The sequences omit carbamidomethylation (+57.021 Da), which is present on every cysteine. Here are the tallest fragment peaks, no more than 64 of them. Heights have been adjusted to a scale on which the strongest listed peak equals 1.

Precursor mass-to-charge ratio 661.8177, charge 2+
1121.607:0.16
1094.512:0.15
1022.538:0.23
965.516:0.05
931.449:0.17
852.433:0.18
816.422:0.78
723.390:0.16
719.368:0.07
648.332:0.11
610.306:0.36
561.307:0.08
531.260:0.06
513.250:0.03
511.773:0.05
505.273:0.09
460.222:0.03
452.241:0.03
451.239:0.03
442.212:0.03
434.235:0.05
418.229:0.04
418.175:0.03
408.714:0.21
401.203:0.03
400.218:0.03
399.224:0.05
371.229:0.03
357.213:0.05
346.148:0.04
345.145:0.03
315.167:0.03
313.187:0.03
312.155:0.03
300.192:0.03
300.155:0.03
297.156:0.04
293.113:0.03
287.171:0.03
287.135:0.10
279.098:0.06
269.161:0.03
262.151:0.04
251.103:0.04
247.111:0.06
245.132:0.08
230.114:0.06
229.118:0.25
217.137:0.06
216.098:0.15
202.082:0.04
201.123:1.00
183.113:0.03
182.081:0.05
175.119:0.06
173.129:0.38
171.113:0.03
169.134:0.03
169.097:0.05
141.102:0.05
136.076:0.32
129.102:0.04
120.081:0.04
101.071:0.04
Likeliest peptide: DIYDPAE[+14.0157]ATASR
Certainty: 0.90
Chemical formula: C56H87N15O22
Error: +4.4 ppm
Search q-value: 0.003
Neutral mass: 1321.621 Da
Order taken from the database: D1-I2, T9-A10
Fragment matches:
- 175.119: y1
- 262.151: y2
- 434.235: y4
- 505.273: y5
- 648.332: y6
- 719.368: y7
- 816.422: y8
- 408.714: y8^2+
- 931.449: y9
- 1094.512: y10
- 229.118: b2
- 201.123: a2
- 141.102: int(PA-CO)
- 169.097: int(PA)
- 251.103: int(YD-CO)
- 279.098: int(YD)
- 312.155: int(PAE[+14.0157])
- 136.076: Y immonium

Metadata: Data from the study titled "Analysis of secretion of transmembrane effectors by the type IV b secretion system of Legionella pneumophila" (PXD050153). Species sampled: Legionella pneumophila. Proteins were subjected to digestion with trypsin. Spectra were recorded on Q Exactive using HCD fragmentation.